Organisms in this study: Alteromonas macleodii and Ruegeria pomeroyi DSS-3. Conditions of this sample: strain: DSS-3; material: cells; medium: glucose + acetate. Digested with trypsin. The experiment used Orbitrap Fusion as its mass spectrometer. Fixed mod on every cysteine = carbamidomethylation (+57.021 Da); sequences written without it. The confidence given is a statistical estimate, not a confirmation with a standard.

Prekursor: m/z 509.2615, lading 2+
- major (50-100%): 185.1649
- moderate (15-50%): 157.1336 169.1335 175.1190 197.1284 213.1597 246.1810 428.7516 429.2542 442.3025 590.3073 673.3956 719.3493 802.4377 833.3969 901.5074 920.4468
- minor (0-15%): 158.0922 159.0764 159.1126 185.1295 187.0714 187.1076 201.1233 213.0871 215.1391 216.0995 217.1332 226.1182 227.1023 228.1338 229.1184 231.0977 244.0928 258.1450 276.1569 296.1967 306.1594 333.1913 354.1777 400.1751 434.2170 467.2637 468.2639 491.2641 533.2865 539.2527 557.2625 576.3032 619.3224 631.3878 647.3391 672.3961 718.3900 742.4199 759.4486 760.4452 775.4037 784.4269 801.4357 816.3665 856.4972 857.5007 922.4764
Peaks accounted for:
175.1190	y1
306.1594	y2
434.2170	y3
533.2865	y4
590.3073	y5
719.3493	y6
833.3969	y7
185.1295	b2
158.0922	y1-NH3
816.3665	y7-NH3
157.1336	a2
Call: ALNEGVQMR
Estimated probability: 99%
Elemental formula: C41H72N14O14S
Cleavages seen: 7 of 8
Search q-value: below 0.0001
Precursor neutral mass: 1016.508 Da
Order not fixed by the main ion series: A1-L2